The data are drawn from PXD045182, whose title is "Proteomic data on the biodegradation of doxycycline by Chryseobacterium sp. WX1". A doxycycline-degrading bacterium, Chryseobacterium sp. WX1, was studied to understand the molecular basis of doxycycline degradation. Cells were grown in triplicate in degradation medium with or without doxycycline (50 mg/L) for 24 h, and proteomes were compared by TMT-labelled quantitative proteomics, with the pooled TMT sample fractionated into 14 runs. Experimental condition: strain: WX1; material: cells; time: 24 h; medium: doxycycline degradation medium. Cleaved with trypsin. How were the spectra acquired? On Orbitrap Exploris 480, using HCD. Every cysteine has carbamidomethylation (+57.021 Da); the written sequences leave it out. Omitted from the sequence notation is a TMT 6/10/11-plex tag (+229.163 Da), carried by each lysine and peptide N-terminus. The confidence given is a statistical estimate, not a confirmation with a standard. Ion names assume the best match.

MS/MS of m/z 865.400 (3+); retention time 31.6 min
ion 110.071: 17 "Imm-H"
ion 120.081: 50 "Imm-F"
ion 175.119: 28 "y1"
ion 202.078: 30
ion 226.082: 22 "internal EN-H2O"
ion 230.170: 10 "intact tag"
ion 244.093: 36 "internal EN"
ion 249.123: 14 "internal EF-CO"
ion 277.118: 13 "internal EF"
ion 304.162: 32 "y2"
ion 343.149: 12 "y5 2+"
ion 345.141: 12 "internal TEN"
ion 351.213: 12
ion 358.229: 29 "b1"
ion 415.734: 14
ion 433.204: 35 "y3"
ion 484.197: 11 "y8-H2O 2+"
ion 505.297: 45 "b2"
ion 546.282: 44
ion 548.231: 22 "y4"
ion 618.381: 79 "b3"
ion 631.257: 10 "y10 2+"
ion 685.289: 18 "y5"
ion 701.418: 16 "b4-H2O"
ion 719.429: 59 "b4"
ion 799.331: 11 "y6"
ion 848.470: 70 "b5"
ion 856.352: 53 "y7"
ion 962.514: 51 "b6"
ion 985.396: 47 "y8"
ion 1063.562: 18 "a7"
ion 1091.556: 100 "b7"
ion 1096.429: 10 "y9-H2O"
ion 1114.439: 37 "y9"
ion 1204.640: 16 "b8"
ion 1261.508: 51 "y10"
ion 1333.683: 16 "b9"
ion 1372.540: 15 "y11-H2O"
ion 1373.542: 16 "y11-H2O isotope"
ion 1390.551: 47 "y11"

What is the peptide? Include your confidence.
QFLTENEIEFEEGNHDEER
Estimated confidence: 99%